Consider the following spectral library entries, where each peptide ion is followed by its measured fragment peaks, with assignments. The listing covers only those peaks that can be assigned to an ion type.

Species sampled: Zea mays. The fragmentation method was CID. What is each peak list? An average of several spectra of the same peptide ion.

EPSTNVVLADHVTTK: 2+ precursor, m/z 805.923
[349.2008,64] (y3);
[397.1641,42] (b4-H2O);
[448.2688,37] (y4);
[511.2070,143] (b5-H2O);
[529.2193,54] (b5);
[582.2780,79] (b11²⁺);
[585.3242,116] (y5);
[600.2879,44] (a6);
[610.2723,341] (b6-H2O);
[628.2834,117] (b6);
[692.8642,67] (y13²⁺);
[700.3518,113] (y6);
[709.3404,128] (b7-H2O);
[727.3515,87] (b7);
[741.3902,109] (y14²⁺);
[753.3763,30] (y7-H2O);
[771.3880,273] (y7);
[796.9055,1000] (parent-H2O²⁺);
[822.4218,47] (b8-H2O);
[840.4336,61] (b8);
[866.4570,31] (y8-H2O);
[884.4708,366] (y8);
[983.5376,337] (y9);
[1082.6028,108] (y10);
[1196.6477,55] (y11)
P(correct): 99%

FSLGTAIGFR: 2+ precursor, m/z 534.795
[235.1045,106] (b2);
[379.2049,50] (y3);
[408.7328,66] (y8-H2O²⁺);
[452.2455,60] (y9-H2O²⁺);
[475.2563,33] (y4-NH3);
[492.2901,138] (y4);
[563.3231,256] (y5);
[646.3553,44] (y6-H2O);
[664.3706,254] (y6);
[665.3648,91] (y6+i);
[703.3797,178] (y7-H2O);
[704.3741,52] (y7-NH3);
[721.3883,1000] (y7);
[816.4578,53] (y8-H2O);
[834.4720,571] (y8);
[921.5013,480] (y9)
P(correct): 99%

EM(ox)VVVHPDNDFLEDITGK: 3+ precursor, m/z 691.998
[259.0665,141] (b2-H2O);
[277.0843,205] (b2);
[305.1749,120] (y3);
[358.1376,193] (b3-H2O);
[418.2575,134] (y4);
[457.2040,295] (b4-H2O);
[533.2768,240] (y5);
[574.2882,81] (b5);
[662.3270,803] (y6);
[670.6538,213] (parent-CH4SO³⁺);
[682.3165,321] (y12²⁺);
[711.3398,105] (b6);
[741.8292,91] (y13-H2O²⁺);
[750.8419,283] (y13²⁺);
[775.4062,507] (y7);
[800.3768,442] (y14²⁺);
[849.9051,760] (y15²⁺);
[899.4455,1000] (y16²⁺);
[922.4758,217] (y8);
[1134.4810,266] (b10-H2O);
[1363.6156,111] (y12)
P(correct): 99%